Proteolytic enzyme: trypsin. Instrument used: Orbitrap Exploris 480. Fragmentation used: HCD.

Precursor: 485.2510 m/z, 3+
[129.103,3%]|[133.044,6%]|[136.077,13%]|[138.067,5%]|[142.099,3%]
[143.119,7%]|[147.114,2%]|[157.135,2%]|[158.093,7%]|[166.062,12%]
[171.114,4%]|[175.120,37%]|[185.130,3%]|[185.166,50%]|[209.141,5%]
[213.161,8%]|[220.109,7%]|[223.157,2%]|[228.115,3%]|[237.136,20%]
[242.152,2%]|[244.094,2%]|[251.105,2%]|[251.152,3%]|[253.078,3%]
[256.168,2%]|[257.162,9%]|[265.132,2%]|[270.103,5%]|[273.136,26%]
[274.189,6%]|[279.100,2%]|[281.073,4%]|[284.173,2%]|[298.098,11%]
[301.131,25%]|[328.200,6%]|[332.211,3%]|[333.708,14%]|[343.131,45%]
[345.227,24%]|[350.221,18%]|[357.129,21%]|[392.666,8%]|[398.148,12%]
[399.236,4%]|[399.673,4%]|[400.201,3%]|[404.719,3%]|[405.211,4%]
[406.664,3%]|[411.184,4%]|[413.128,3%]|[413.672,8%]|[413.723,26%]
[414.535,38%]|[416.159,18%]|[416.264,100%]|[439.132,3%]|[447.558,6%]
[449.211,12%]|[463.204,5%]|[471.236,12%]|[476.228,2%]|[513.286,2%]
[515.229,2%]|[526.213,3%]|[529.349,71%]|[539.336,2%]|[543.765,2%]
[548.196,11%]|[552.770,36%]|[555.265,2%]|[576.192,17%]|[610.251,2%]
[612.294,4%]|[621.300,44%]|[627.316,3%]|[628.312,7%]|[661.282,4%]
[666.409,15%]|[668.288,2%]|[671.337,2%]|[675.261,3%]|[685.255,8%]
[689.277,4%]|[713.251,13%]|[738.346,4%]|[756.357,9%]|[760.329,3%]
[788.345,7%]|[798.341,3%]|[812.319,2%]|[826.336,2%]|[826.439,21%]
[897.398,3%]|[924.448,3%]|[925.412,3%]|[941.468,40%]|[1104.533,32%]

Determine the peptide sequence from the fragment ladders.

In neutral form, the 3+ precursor at m/z 485.2510 has a mass of 1452.731 Da.

y ions read from the C-terminal end; the starting point is water plus a proton (19.018):
y1 175.120: +156.102 = R
y2 274.189: +99.069 = V
y3 345.227: +71.038 = A
y4 416.264: +71.037 = A
y5 529.349: +113.085 = L/I
y6 666.409: +137.060 = H
y7 826.439: +160.030 = C(+57.02)
y8 941.468: +115.029 = D
y9 1104.533: +163.065 = Y
Remaining mass between the last y ion and MH+: 349.21 = an unassigned stretch

b series, read from the N-terminus, beginning at a proton (1.007):
b2 213.161: +212.154 = a gap that could be L/I + V
b3 350.221: +137.060 = H
b4 513.286: +163.065 = Y
b5 628.312: +115.026 = D
b6 788.345: +160.033 = C(+57.02)
b7 925.412: +137.067 = H

These singly charged ions give only part of the sequence: [212.154]HYDC(+57.02)HLAAVR. Each L may be isoleucine.

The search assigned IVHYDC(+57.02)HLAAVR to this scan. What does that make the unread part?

IV weighs 212.152, for the gap of 212.154.
The whole peptide comes to 1452.730 Da, against 1452.731 measured.

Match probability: 0.99
What each peak is:
y1+: 175.12
y2+: 274.19
y3+: 345.23
y4+: 416.26
y5+: 529.35
y6+: 666.41
y6++: 333.71
y7+: 826.44
y7++: 413.72
y8+: 941.47
y8++: 471.24
y9+: 1104.53
y9++: 552.77
y10++: 621.30
y10+++: 414.54
y11+++: 447.56
b2+: 213.16
b3+: 350.22
b4+: 513.29
b5+: 628.31
b6+: 788.35
b7+: 925.41
b7++: 463.20
b9++: 555.27
y1-NH3+: 158.09
y2-NH3+: 257.16
y3-NH3+: 328.20
y4-NH3+: 399.24
y7-NH3++: 405.21
y8-NH3+: 924.45
y9-H2O++: 543.77
y10-H2O++: 612.29
b3-H2O+: 332.21
a2+: 185.17
internal AV-CO: 143.12
internal LA-CO: 157.14
internal AV: 171.11
internal LA: 185.13
internal VH-CO: 209.14
internal HL-CO: 223.16
internal VH: 237.14
internal AAV: 242.15
internal YD-CO: 251.11
internal HL: 251.15
internal LAA: 256.17
internal C(+57.02)H-CO: 270.10
internal HY-CO: 273.14
internal YD: 279.10
internal C(+57.02)H: 298.10
internal HY: 301.13
internal VHY: 400.20
internal C(+57.02)HL: 411.18
internal DC(+57.02)H: 413.13
internal HYD: 416.16
internal YDC(+57.02): 439.13
internal VHYD: 515.23
internal DC(+57.02)HL: 526.21
internal HYDC(+57.02): 576.19
Imm-C(cam): 133.04
Imm-Y: 136.08